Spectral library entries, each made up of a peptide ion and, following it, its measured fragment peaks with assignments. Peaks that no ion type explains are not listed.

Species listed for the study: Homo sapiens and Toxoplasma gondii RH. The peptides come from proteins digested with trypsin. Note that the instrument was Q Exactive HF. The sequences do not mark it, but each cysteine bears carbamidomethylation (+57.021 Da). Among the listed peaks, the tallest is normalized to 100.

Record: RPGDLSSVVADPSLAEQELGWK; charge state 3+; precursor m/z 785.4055
503.303 5 y4
629.331 10 y11^2+
632.347 5 y5
695.351 11 b7-H2O
713.362 20 b7
760.402 8 y6
812.428 55 b8
871.441 9 y7-H2O
883.507 13 a9
889.441 20 y7
911.496 18 b9
982.534 18 b10
1073.571 19 y9
1097.561 100 b11
1160.605 25 y10
1239.663 10 y11-H2O
1257.657 40 y11
1263.648 12 b13-H2O
P(correct): 99%

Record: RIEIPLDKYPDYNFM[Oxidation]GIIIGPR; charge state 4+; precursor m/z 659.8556
120.081 17 immonium F
136.076 8 immonium Y
329.191 15 y3
399.236 8 b3
442.278 36 y4
490.194 10 internal PDYN
512.321 52 b4
555.362 73 y5
670.859 34 b11^2+
722.457 19 b6
725.470 100 y7
743.402 14 b12-H2O^2+
800.403 43 b13-H2O^2+
809.419 48 b13^2+
837.479 68 b7
P(correct): 99%

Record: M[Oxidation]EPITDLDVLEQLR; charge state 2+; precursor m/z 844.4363
175.119 2 y1
183.150 4 internal PI-CO
211.144 2 internal PI
249.091 3 a2
277.086 2 b2
288.203 1 y2
416.263 2 y3
427.221 2 internal PITD
545.305 2 y4
658.391 10 y5
757.460 15 y6
835.916 7 parent-NH3^2+
872.486 19 y7
985.571 25 y8
1100.600 36 y9
1201.645 100 y10
1411.783 91 y12
P(correct): 99%

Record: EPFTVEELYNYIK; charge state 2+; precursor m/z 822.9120
120.081 26 immonium F
129.103 7 y1-H2O
136.076 17 immonium Y
147.113 5 y1
209.092 6 b2-H2O
374.176 5 b3
423.262 8 y3
457.210 13 b4-H2O
537.304 20 y4
700.361 23 y5
813.466 11 y6
942.493 27 y7
1071.532 100 y8
P(correct): 99%

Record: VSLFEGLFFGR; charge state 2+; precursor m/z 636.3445
120.081 8 immonium F
173.129 2 internal SL-CO
175.120 5 y1
201.123 2 internal SL
233.166 3 internal LF-CO
249.124 1 internal FE-CO
261.159 3 internal LF
277.119 3 internal FE
282.182 5 b3-H2O
334.140 2 internal FEG
379.212 3 y3
509.251 3 y4-NH3
526.279 15 y4
639.371 7 y5
696.385 69 y6
825.426 68 y7
972.494 100 y8
1085.567 31 y9
1172.614 43 y10
P(correct): 99%